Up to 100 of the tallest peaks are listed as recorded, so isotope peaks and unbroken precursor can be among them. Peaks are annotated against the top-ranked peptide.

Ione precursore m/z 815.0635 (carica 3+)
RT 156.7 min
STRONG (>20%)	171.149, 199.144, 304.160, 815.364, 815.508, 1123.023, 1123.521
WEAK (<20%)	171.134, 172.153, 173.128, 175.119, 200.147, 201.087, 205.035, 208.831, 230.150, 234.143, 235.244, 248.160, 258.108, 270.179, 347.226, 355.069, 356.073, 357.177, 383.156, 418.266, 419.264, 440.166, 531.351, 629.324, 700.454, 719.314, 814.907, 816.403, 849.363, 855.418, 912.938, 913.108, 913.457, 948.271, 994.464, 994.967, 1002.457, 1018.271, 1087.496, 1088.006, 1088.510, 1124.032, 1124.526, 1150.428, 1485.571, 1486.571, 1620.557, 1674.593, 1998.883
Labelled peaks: [(248.160, "y2 +TK"), (347.226, "y3 +V"), (418.266, "y4 +A"), (531.351, "y5 +I"), (855.418, "y15 2+"), (912.938, "y16 2+ +D"), (994.464, "y17 2+ +Y"), (1087.496, "y19 2+ +GE"), (1123.023, "y20 2+ +A"), (199.144, "b2 +VV"), (270.179, "b3 +A"), (230.150, "y2-H2O"), (171.149, "a2"), (258.108, "int EQ"), (357.177, "int VAGE"), (172.153, "a2 isotope"), (200.147, "b2 isotope"), (994.967, "y17 2+ isotope"), (1088.006, "y19 2+ isotope"), (1088.510, "y19 2+ 2nd isotope"), (1123.521, "y20 2+ isotope"), (1124.032, "y20 2+ 2nd isotope"), (1124.526, "y20 2+ 3rd isotope")]
Call: VVAGEYDFSRNDNSEQTIAVTK
Confidence: 90%
Modified residues: none; Theoretical neutral mass: 2442.1663 Da; Intensity explained: 56%; Cleavages seen: 9 of 21; Protein: Peptidase S1 domain-containing protein (TRIADDRAFT_63971, B3RWR7); Position in protein: 109-130; Stretches of unproven order: G4-E5, F8-T17, T21-K22

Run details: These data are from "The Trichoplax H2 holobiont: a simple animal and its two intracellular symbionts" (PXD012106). The sample derives from Trichoplax sp. H2. Sample details: material: whole animals. Digestion of the proteins employed trypsin. MS/MS on Q Exactive, fragmentation by HCD.